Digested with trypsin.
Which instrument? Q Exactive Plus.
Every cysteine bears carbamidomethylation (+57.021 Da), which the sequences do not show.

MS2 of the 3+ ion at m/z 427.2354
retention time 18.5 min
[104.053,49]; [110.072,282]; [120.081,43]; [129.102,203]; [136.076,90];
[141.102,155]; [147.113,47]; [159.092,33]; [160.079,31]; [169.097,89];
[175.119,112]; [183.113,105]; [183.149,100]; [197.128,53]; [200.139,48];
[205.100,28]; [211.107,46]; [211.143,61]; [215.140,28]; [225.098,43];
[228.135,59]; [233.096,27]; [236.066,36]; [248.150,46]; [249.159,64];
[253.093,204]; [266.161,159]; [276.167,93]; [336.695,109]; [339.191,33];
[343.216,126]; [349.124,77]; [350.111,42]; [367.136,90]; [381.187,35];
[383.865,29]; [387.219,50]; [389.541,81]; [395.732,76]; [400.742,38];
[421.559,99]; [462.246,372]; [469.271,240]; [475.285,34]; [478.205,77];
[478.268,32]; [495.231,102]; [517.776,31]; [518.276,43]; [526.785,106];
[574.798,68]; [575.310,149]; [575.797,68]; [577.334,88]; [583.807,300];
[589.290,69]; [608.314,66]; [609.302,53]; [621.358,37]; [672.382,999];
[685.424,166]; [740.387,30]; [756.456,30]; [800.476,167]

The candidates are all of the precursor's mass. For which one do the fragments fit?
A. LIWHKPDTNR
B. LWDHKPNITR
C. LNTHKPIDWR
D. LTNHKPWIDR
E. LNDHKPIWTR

E. Match counts for b and y ions: 2 for A, 3 for B, 4 for C, 3 for D and 12 for E.

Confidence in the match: 0.99
Interpreted peaks:
672.382,y5
462.246,y3
583.807,y9++
110.072,immonium H
469.271,y7++
253.093,DH internal
800.476,y6
266.161,HK internal
175.119,y1
336.695,y5++
526.785,y8++
495.231,NDHK internal
183.149,PI-CO internal
421.559,prec-NH3+++
276.167,y2
367.136,NDH internal
389.541,y9+++
574.798,y9-H2O++
608.314,b5
211.143,PI internal
228.135,b2
200.139,a2
211.107,b2-NH3
225.098,DH-CO internal
518.276,y8-NH3++
400.742,y6++
381.187,DHK internal
159.092,immonium W
517.776,y8-H2O++